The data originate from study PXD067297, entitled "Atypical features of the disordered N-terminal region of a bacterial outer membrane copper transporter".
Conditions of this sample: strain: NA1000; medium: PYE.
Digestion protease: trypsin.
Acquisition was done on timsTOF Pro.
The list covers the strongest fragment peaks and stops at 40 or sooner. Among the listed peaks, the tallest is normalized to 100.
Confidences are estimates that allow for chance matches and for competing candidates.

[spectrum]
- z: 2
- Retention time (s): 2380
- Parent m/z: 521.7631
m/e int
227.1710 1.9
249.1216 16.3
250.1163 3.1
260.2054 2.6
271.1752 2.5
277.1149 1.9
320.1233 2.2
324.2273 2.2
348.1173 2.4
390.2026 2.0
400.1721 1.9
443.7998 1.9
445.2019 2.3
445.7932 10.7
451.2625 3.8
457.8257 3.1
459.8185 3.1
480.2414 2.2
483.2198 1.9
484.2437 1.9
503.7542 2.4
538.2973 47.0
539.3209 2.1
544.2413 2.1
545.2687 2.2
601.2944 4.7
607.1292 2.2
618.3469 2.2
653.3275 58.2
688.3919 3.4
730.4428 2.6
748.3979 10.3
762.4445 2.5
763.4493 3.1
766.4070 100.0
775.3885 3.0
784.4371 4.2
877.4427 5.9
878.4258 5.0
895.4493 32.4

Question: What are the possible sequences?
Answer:
1) FELDSYLR | very strong

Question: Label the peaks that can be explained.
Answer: 451.2625 y(3), 538.2973 y(4), 653.3275 y(5), 766.4070 y(6), 895.4493 y(7), 277.1149 b(2), 390.2026 b(3), 271.1752 y(2)-NH3, 748.3979 y(6)-H2O, 877.4427 y(7)-H2O, 878.4258 y(7)-NH3, 249.1216 a(2)

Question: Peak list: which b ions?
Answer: b2 and b3.

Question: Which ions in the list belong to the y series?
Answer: y3, y4, y5, y6 and y7.

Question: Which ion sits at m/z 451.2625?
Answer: m/z 451.2625 is labelled y(3), which refers to the last 3 residues (YLR), charge 1+.

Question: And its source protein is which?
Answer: Aminopeptidase N (CCNA_03680, A0A0H3CCT8), residues 984 to 991.